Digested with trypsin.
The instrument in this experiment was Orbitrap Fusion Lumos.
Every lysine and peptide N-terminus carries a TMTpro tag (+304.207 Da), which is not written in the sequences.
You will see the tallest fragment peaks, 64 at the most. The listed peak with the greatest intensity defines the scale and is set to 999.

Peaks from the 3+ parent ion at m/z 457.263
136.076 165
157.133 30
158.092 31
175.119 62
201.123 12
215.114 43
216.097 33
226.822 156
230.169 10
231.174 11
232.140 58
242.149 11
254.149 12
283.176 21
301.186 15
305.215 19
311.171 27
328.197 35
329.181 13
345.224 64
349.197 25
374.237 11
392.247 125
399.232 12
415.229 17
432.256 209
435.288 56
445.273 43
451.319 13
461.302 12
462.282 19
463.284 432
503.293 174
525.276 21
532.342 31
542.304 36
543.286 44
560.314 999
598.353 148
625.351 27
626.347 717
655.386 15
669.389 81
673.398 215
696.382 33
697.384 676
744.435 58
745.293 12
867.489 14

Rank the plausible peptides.
SAYALGASLGR - 99%

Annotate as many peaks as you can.
175.119 → y1
232.140 → y2
345.224 → y3
432.256 → y4
503.293 → y5
560.314 → y6
673.398 → y7
744.435 → y8
392.247 → b1
463.284 → b2
626.347 → b3
697.384 → b4
867.489 → b6
158.092 → y1-NH3
215.114 → y2-NH3
328.197 → y3-NH3
415.229 → y4-NH3
542.304 → y6-H2O
543.286 → y6-NH3
655.386 → y7-H2O
445.273 → b2-H2O
435.288 → a2
598.353 → a3
669.389 → a4
201.123 → internal-SL
216.097 → internal-GAS
242.149 → internal-ALG
329.181 → internal-LGAS
136.076 → Imm-Y
305.215 → intact tag